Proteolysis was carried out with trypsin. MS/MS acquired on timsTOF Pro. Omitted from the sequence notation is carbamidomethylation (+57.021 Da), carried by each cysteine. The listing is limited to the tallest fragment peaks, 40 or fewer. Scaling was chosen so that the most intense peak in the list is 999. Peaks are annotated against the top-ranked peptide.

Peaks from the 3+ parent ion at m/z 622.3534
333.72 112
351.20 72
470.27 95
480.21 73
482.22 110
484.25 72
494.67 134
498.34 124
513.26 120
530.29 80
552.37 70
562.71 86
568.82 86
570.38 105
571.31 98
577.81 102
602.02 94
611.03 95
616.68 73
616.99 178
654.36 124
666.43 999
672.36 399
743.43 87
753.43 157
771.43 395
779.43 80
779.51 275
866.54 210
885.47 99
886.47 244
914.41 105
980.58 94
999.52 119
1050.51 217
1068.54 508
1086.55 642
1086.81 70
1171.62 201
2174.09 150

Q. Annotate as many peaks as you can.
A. y4 = 498.34, y6 +PA = 666.43, y6++ = 333.72, y7 +L = 779.51, y8 +S = 866.54, y9 +N = 980.58, b4 = 470.27, b5 +T = 571.31, b6 +T = 672.36, b7 +V = 771.43, b8 +N = 885.47, b9 +N = 999.52, b10 +S = 1086.55, b6-H2O = 654.36, b7-H2O = 753.43, b10-H2O = 1068.54, parent-NH3+++ = 616.68

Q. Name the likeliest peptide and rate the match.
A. ERIATTVNNSLPAPILR, probability 0.99

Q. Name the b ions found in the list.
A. b4, b5, b6, b7, b8, b9 and b10.

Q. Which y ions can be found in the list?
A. y4, y6, y7, y8 and y9.

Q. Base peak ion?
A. mz=666.43; ion=y6; description=the last 6 residues (PAPILR), charge 1+

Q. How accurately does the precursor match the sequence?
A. Error in ppm: -7.9 (calculated m/z 622.3583).